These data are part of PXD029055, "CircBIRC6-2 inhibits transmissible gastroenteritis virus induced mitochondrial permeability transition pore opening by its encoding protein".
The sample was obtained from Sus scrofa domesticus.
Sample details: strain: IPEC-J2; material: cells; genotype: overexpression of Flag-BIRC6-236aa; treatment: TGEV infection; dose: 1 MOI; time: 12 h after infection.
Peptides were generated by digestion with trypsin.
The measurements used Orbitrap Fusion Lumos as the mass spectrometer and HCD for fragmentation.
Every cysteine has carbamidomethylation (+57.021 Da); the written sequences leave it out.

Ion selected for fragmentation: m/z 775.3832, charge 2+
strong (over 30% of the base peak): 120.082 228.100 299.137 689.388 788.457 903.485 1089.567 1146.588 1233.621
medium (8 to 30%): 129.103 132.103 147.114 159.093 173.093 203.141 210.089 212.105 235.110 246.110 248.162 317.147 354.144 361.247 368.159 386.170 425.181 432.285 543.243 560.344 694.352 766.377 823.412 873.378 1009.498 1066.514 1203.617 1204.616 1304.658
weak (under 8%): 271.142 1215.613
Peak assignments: 1233.621 [y11+]; 903.485 [y8+]; 1146.588 [y10+]; 228.100 [b3-H2O+]; 1089.567 [y9+]; 689.388 [y6+]; 299.137 [b4-H2O+]; 788.457 [y7+]; 432.285 [y4+]; 248.162 [y2+]; 1304.658 [y12+]; 560.344 [y5+]; 129.103 [y1-H2O+]; 694.352 [y13-H2O++]; 147.114 [y1+]; 246.110 [b3+]; 361.247 [y3+]; 159.093 [imm. W]; 317.147 [b4+]; 766.377 [precursor-H2O++]; 386.170 [b5-H2O+]; 173.093 [int(TA)]; 1215.613 [y11-H2O+]
Rank 1: GSTASGWDVEQALTK 0.99
Modifications: none
Bond coverage: 12 of 14
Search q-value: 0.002
Peptide ends: one end was not made by the enzyme
Order not fixed by the main ion series: G1-T3